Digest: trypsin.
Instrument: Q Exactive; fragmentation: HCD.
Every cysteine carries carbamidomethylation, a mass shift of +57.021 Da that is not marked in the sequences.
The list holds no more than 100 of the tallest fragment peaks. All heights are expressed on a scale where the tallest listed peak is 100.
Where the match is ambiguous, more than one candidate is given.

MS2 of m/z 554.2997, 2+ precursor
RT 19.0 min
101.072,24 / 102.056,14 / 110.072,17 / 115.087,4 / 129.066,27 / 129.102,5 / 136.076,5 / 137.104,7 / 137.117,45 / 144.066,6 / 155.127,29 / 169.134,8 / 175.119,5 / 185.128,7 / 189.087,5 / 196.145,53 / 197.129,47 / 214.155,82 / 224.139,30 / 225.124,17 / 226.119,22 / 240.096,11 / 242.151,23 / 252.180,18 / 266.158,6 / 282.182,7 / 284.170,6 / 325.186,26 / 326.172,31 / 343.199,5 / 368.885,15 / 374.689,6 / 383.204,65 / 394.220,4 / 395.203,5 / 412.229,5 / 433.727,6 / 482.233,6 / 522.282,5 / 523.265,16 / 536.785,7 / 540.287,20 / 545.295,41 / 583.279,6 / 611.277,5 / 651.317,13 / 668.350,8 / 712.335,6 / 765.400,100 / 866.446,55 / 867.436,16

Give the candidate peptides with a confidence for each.
QITPQQQEK[Label:13C(6)15N(2)]
ID confidence: 0.99

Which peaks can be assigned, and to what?
m/z 101.072: a1
m/z 102.056: immonium E
m/z 137.117: y1-H2O
m/z 155.127: y1
m/z 214.155: a2
m/z 224.139: b2-H2O
m/z 225.124: b2-NH3
m/z 226.119: internal-PQ
m/z 242.151: b2
m/z 266.158: y2-H2O
m/z 284.170: y2
m/z 325.186: b3-H2O
m/z 326.172: b3-NH3
m/z 343.199: b3
m/z 374.689: y6-NH3++
m/z 383.204: y6++
m/z 394.220: y3-H2O
m/z 395.203: y3-NH3
m/z 412.229: y3
m/z 433.727: y7++
m/z 482.233: internal-PQQQ
m/z 522.282: y4-H2O
m/z 523.265: y4-NH3
m/z 540.287: y4
m/z 545.295: precursor-H2O++
m/z 611.277: internal-PQQQE
m/z 651.317: y5-NH3
m/z 668.350: y5
m/z 765.400: y6
m/z 866.446: y7

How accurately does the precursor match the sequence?
The mass error is +3.3 ppm, as the calculated m/z is 554.2978.